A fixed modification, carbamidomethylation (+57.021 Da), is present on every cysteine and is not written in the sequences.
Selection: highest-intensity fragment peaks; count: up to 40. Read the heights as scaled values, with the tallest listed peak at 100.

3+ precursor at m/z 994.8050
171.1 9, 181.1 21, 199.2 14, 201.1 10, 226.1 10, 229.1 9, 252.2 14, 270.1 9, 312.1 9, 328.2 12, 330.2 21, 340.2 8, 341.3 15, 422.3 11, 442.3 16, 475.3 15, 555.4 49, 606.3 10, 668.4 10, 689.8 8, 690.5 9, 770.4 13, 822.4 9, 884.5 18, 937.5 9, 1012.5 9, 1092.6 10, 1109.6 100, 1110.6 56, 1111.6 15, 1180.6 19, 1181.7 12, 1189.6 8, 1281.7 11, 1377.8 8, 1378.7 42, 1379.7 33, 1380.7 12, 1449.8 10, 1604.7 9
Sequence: MPTFESEETK[Label:13C(6)15N(2)]DTEAPTAPQNSQLTWK[Label:13C(6)15N(2)] (firm)
Modified residues: a heavy SILAC label on K10 and a heavy SILAC label on K26
Calculated mass: 2981.3935 Da
Error: -0.1 ppm
Backbone bonds with an ion: 15 of 25
Protein: Striatin-3 (STRN3, Q13033)
Residues: 148-173
Protein's organism: Homo sapiens
Precursor neutral mass: 2981.393 Da
Stretches of unproven order: M1-P2, F4-E5, S6-E7, E8-E13, S21-Q22, W25-K26
Fragment ions: {"1109.6": "y9", "1110.6": "y9 isotope", "555.4": "y4", "1378.7": "y12", "1379.7": "y12 isotope", "330.2": "b3", "1180.6": "y10", "884.5": "y7", "442.3": "y3", "341.3": "y2", "770.4": "y6", "1181.7": "y10 isotope", "1281.7": "y11", "1092.6": "y9-NH3", "1449.8": "y13", "201.1": "a2", "606.3": "b5", "171.1": "y2^2", "822.4": "b7", "312.1": "b3-H2O", "229.1": "b2", "1012.5": "y8", "1604.7": "b14", "937.5": "b17^2", "689.8": "y12^2", "1377.8": "y24^2"}

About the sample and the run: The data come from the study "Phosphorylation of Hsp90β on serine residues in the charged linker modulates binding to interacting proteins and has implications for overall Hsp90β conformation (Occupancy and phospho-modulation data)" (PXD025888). Derived from Homo sapiens. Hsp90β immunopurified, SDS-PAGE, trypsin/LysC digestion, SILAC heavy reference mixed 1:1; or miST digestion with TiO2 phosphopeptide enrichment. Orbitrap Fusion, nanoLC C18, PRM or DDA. Analysis was carried out on Orbitrap Fusion. The fragment scans are low resolution (about ±0.5 m/z).